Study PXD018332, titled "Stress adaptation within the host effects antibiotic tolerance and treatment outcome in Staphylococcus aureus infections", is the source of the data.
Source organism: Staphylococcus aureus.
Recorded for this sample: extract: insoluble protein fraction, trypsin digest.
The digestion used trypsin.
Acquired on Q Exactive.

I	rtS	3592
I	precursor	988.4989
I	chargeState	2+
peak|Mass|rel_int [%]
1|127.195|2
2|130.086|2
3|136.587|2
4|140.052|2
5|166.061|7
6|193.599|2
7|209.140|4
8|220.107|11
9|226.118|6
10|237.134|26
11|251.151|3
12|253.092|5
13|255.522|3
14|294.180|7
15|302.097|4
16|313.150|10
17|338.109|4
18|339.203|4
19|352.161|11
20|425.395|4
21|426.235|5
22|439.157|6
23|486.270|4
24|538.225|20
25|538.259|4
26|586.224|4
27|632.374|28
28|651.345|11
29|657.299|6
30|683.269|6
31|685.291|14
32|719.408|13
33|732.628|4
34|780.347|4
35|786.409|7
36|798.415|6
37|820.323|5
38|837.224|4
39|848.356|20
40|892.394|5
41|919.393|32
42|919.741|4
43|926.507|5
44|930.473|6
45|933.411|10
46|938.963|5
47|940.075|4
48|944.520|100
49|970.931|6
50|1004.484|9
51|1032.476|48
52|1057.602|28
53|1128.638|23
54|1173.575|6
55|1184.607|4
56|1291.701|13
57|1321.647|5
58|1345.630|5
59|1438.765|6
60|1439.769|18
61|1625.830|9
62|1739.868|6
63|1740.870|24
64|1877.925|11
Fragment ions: 294.18 y2 | 632.37 y5 | 719.41 y6 | 944.52 y8 | 1057.60 y9 | 1128.64 y10 | 1291.70 y11 | 1438.77 y12 | 1739.87 y15 | 938.96 y16^2 | 237.13 b2 | 352.16 b3 | 538.23 b5 | 685.29 b6 | 848.36 b7 | 919.39 b8 | 1032.48 b9 | 130.09 y1-NH3 | 926.51 y8-H2O | 209.14 a2 | 657.30 a6 | 1004.48 a9 | 226.12 int(PQ) | 253.09 int(HD) | 302.10 int(DGE) | 313.15 int(PQS) | 339.20 int(LPQ) | 426.24 int(LPQS) | 439.16 int(HDGE) | 486.27 int(PQLF) | 538.26 int(PQSPQ) | 651.35 int(PQSPQL)
Interpretation: VHDGEFYALPQSPQLFK (very high, 99%)
Mods: none
Bonds covered: 11 of 16
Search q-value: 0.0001
Protein match: Aspartate--tRNA ligase (aspS, P67014)
Position in protein: 188-204
Order taken from the database: G4-E5, P10-Q11, P13-L15, F16-K17